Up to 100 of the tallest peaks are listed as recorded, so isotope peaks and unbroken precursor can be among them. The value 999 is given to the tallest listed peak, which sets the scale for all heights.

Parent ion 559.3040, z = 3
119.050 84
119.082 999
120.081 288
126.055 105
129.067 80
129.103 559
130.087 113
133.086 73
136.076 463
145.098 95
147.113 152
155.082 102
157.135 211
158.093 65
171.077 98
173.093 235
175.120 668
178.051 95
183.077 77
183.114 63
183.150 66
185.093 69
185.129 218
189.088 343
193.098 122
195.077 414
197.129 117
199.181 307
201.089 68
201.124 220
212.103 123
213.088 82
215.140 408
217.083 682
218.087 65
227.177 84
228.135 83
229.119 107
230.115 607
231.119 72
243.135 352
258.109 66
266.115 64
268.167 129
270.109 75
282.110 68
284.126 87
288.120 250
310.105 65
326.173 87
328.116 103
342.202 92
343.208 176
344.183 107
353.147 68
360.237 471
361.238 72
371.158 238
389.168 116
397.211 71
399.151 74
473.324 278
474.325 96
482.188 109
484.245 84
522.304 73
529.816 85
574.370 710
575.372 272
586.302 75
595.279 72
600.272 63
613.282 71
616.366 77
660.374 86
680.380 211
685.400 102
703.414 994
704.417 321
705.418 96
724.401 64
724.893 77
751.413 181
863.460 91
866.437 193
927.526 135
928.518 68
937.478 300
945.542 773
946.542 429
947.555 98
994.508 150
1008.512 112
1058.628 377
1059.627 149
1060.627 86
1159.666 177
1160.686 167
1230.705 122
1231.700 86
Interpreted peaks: y1 = 175.120, y3 = 360.237, y4 = 473.324, y5 = 574.370, y6 = 703.414, y8 = 945.542, y9 = 1058.628, y9^2+ = 529.816, y10 = 1159.666, y11 = 1230.705, y12^2+ = 680.380, b2 = 230.115, y1-NH3 = 158.093, y3-NH3 = 343.208, y6-H2O = 685.400, y8-H2O = 927.526, b2-H2O = 212.103, b2-NH3 = 213.088, SEA-H2O internal = 270.109, SEA internal = 288.120, TLE-H2O internal = 326.173, TLE internal = 344.183, SEAT internal = 389.168, b2 M+1 = 231.119, y3 M+1 = 361.238, y4 M+1 = 474.325, y5 M+1 = 575.372, y6 M+1 = 704.417, y6 M+2 = 705.418, y8 M+1 = 946.542, y9 M+1 = 1059.627, y9 M+2 = 1060.627, y11 M+1 = 1231.700
Leading candidate: TQSEATLEIETLGKR
Estimated confidence: confident, 99%
Molecular formula: C70H122N20O27
Calculated monoisotopic mass: 1674.8788 Da
Precursor mass error: +6.8 ppm
Backbone bonds with an ion: 11 of 14
Precursor neutral mass: 1674.890 Da
Stretches of unproven order: T1-Q2, E8-I9, G13-K14

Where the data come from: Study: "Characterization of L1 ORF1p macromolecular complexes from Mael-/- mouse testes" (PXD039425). The material is from Mus musculus. Recorded for this sample: strain: C57BL/6; material: testis extract; genotype: Mael knockout; time: 3 months of age; treatment: anti-ORF1p immunoprecipitation; rnase treatment: none. Digestion: trypsin. The peptide ions were fragmented by HCD; the mass spectrometer was Q Exactive.